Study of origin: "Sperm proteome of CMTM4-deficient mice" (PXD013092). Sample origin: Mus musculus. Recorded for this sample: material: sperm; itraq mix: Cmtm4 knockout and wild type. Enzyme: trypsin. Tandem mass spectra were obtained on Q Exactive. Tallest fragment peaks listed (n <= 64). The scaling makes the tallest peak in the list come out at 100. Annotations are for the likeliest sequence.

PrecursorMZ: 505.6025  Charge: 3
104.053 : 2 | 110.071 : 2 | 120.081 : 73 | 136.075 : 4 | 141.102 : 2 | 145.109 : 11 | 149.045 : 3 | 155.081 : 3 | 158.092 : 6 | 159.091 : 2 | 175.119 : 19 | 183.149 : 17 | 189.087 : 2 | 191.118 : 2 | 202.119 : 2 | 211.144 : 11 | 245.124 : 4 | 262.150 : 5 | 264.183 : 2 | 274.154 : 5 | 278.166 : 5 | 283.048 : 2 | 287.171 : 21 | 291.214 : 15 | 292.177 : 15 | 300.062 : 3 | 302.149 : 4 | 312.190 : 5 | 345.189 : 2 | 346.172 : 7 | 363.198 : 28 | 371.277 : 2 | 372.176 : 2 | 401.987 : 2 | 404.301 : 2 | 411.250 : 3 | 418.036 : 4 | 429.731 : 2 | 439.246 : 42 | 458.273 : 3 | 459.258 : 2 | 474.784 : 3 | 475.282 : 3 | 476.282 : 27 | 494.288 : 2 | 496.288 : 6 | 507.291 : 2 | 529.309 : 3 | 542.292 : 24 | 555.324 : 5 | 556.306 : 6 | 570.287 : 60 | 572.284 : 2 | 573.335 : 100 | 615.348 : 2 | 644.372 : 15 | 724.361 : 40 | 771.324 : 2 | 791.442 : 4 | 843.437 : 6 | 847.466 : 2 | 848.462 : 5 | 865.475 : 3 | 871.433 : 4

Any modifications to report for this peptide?
Yes, it has an iTRAQ 4-plex tag on the N-terminus.

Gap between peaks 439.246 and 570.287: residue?
The residue mass of methionine (M) is 131.040, which matches the gap of 131.041.

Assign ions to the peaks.
175.119 y1
262.150 y2
363.198 y3
476.282 y4
573.335 y5
287.171 y5^2
644.372 y6
791.442 y7
848.462 y8
292.177 b1
439.246 b2
570.287 b3
724.361 b5
871.433 b6
158.092 y1-NH3
245.124 y2-NH3
345.189 y3-H2O
346.172 y3-NH3
458.273 y4-H2O
459.258 y4-NH3
555.324 y5-H2O
556.306 y5-NH3
278.166 y5-H2O^2
264.183 a1
411.250 a2
542.292 a3
843.437 a6
155.081 internal-PG
183.149 internal-PL-CO
189.087 internal-TS
211.144 internal-PL
302.149 internal-PGF
312.190 internal-PLT
104.053 imm(M)
120.081 imm(F)
145.109 whole tag

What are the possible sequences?
[+144.1021]-FFMPGFAPLTSR (confident)